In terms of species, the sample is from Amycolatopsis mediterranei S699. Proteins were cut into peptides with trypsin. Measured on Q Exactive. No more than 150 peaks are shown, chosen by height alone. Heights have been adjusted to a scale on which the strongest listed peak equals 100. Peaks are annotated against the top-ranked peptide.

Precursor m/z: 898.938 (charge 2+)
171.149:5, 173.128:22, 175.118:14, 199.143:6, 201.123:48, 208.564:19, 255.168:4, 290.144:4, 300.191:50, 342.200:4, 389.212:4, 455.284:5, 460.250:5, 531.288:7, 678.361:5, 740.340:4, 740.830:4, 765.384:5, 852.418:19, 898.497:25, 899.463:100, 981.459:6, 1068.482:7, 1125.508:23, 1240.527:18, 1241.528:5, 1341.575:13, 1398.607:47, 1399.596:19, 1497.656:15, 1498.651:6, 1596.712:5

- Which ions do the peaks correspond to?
  171.15  int VV-CO
173.13  a2
175.12  y1
199.14  int VV
201.12  b2
290.14  y2
300.19  b3
389.21  y3
460.25  y4
531.29  y5
678.36  y6
740.34  y15-H2O 2+
740.83  y15-NH3 2+
765.38  y7
852.42  y8
981.46  y9
1068.48  y10
1125.51  y11
1240.53  y12
1241.53  y12 isotope
1341.58  y13
1398.61  y14
1497.66  y15
1498.65  y15 isotope

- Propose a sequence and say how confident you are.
  TVVVGTDGSESSFAAVDR
Est. probability: 0.99

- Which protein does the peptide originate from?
  Universal stress protein (RAM_07985, A0A9R0NT19), residues 27 to 44.

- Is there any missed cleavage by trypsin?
  Zero.

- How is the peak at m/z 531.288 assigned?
  m/z 531.288 corresponds to y5, i.e. the last 5 residues (AAVDR), charge 1+.

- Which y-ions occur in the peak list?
  y1, y2, y3, y4, y5, y6, y7, y8, y9, y10, y11, y12, y13, y14 and y15.